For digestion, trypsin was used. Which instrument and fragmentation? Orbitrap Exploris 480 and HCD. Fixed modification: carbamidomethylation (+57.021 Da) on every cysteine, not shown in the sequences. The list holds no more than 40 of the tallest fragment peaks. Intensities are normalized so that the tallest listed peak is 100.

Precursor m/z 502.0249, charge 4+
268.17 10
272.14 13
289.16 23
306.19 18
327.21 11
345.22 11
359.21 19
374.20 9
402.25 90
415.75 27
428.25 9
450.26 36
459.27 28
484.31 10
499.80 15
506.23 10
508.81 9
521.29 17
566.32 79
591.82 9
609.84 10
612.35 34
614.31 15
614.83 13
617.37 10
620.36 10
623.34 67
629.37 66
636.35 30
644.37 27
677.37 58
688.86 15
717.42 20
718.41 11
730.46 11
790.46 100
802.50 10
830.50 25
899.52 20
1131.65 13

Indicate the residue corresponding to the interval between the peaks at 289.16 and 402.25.
The residue mass of leucine or isoleucine (L/I) is 113.08, which matches the gap of 113.09.

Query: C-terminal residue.
R (arginine).

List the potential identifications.
1. NHRLPVISVDNMQVINR (99%)

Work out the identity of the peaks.
272.14 -> y2-17; 289.16 -> y2; 327.21 -> internal VIN; 359.21 -> b6^2; 402.25 -> y3; 415.75 -> b7^2; 450.26 -> b8-18^2; 459.27 -> b8^2; 499.80 -> b9-18^2; 508.81 -> b9^2; 521.29 -> b4; 566.32 -> b10^2; 612.35 -> y5-17; 614.83 -> b11-17^2; 623.34 -> b11^2; 629.37 -> y5; 688.86 -> b12^2; 717.42 -> b6; 802.50 -> a7; 830.50 -> b7; 899.52 -> b8-18

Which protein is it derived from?
Teichoic acid biosynthesis protein (BHS09_06935, A0AAE6FX32), residues 119 to 135; number of other genes with the same peptide: 1.